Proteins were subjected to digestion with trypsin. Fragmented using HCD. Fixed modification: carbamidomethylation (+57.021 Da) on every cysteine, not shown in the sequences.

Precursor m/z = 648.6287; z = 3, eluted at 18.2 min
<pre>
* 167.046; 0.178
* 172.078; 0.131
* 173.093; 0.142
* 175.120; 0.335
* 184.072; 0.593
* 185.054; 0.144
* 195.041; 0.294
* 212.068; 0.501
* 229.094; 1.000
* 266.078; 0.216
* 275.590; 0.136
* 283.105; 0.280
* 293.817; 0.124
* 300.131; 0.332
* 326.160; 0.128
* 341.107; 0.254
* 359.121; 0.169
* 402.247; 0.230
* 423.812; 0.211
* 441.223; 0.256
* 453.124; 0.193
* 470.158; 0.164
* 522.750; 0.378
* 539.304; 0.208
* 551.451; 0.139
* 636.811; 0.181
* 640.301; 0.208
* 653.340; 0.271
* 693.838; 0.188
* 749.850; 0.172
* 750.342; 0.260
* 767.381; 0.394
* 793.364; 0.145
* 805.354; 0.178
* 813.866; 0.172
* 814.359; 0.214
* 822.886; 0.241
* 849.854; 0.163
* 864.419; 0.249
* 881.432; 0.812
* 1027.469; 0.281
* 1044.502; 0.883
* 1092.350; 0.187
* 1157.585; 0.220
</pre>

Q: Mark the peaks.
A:
- b2, 229.094
- y8, 1044.502
- y7, 881.432
- b2-NH3, 212.068
- y6, 767.381
- y8^2, 522.750
- y1, 175.120
- b3, 300.131
- y8-NH3, 1027.469
- b3-NH3, 283.105
- y5, 653.340
- y7^2, 441.223
- y7-NH3, 864.419
- y13^2, 822.886
- y3, 402.247
- y9, 1157.585
- y13-NH3^2, 814.359
- y4, 539.304
- y11^2, 693.838
- y10^2, 636.811
- y12-NH3^2, 749.850
- y13-H2O^2, 813.866
- internal END, 359.121

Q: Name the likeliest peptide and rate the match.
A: NNAEENDLYNNNHNLR
Posterior probability: 99%
Also possible: none found

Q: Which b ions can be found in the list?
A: b2 and b3.

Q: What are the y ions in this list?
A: y1, y3, y4, y5, y6, y7, y8, y9, y10, y11 and y13.